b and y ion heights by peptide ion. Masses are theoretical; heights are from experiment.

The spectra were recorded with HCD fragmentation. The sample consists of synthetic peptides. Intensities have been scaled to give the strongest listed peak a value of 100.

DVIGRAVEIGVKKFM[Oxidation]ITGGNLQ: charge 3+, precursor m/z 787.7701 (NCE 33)
147.076 ... 100 (y1), 215.103 ... 10 (b2), 260.160 ... 35 (y2)
328.187 ... 2 (b3), 356.211 ... 1 (b7 2+), 374.203 ... 1 (y3)
420.732 ... 3 (b8 2+), 431.225 ... 1 (y4), 477.274 ... 2 (b9 2+)
488.246 ... 1 (y5), 505.785 ... 3 (b10 2+), 541.309 ... 3 (b5)
555.319 ... 1 (b11 2+), 589.294 ... 3 (y6), 612.346 ... 3 (b6)
619.367 ... 1 (b12 2+), 676.374 ... 1 (y12 2+), 683.414 ... 8 (b13 2+)
702.378 ... 5 (y7), 711.415 ... 9 (b7), 756.948 ... 4 (b14 2+)
761.427 ... 4 (y14 2+), 830.466 ... 7 (b15 2+), 840.457 ... 23 (b8)
887.008 ... 5 (b16 2+), 937.532 ... 5 (b17 2+), 953.541 ... 10 (b9)
966.043 ... 2 (b18 2+), 994.554 ... 5 (b19 2+), 1010.563 ... 8 (b10)
1051.575 ... 22 (b20 2+), 1108.117 ... 10 (b21 2+), 1109.631 ... 12 (b11)
1237.726 ... 3 (b12)

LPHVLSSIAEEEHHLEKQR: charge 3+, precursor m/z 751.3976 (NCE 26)
175.119 ... 16 (y1), 348.203 ... 9 (b3), 405.733 ... 7 (y6 2+)
431.272 ... 8 (y3), 447.271 ... 17 (b4), 474.262 ... 7 (y7 2+)
560.355 ... 8 (b5), 667.826 ... 7 (y10 2+), 673.399 ... 10 (y5)
759.887 ... 8 (y12 2+), 790.397 ... 6 (b14 2+), 810.458 ... 12 (y6)
846.919 ... 38 (y14 2+), 903.461 ... 100 (y15 2+), 952.995 ... 56 (y16 2+)
1021.524 ... 34 (y17 2+)

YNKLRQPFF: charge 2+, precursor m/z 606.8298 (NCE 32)
166.086 ... 21 (y1), 278.114 ... 24 (b2), 313.155 ... 15 (y2)
402.230 ... 18 (b6 2+), 406.208 ... 4 (b3), 410.207 ... 22 (y3)
450.756 ... 10 (b7 2+), 468.277 ... 32 (y7 2+), 519.293 ... 10 (b4)
524.290 ... 25 (b8 2+), 525.298 ... 35 (y8 2+), 538.266 ... 3 (y4)
675.394 ... 19 (b5), 694.367 ... 52 (y5), 803.452 ... 33 (b6)
807.451 ... 100 (y6), 935.546 ... 69 (y7), 1047.573 ... 5 (b8)
1049.589 ... 19 (y8)

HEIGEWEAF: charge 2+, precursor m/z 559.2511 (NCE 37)
166.086 ... 100 (y1), 237.123 ... 11 (y2), 267.109 ... 17 (b2)
380.193 ... 5 (b3), 437.214 ... 4 (b4), 566.257 ... 16 (b5)
752.336 ... 14 (b6), 881.379 ... 8 (b7)

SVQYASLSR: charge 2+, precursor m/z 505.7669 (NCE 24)
175.119 ... 3 (y1), 187.108 ... 53 (b2), 231.637 ... 1 (y4 2+)
262.151 ... 15 (y2), 267.156 ... 3 (y5 2+), 315.166 ... 42 (b3)
348.687 ... 1 (y6 2+), 375.235 ... 14 (y3), 412.717 ... 55 (y7 2+)
462.267 ... 39 (y4), 478.230 ... 9 (b4), 533.304 ... 56 (y5)
549.267 ... 4 (b5), 636.299 ... 1 (b6), 696.367 ... 100 (y6)
749.383 ... 1 (b7), 824.426 ... 84 (y7), 836.415 ... 1 (b8)
923.495 ... 1 (y8)

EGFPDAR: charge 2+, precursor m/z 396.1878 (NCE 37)
175.119 ... 24 (y1), 187.071 ... 8 (b2), 229.622 ... 18 (y4 2+)
246.156 ... 100 (y2), 361.183 ... 31 (y3), 458.236 ... 33 (y4)
662.326 ... 3 (y6)

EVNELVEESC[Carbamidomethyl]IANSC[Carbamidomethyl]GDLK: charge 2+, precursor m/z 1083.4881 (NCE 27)
147.113 ... 12 (y1), 229.118 ... 13 (b2), 260.197 ... 16 (y2)
343.161 ... 20 (b3), 432.245 ... 11 (y4), 472.204 ... 49 (b4)
585.288 ... 49 (b5), 592.276 ... 13 (y5), 679.308 ... 24 (y6)
684.356 ... 24 (b6), 793.351 ... 40 (y7), 813.399 ... 13 (b7)
864.388 ... 76 (y8), 942.441 ... 13 (b8), 977.472 ... 22 (y9)
1137.503 ... 36 (y10), 1224.535 ... 75 (y11), 1353.577 ... 50 (y12)
1482.620 ... 100 (y13), 1581.688 ... 56 (y14)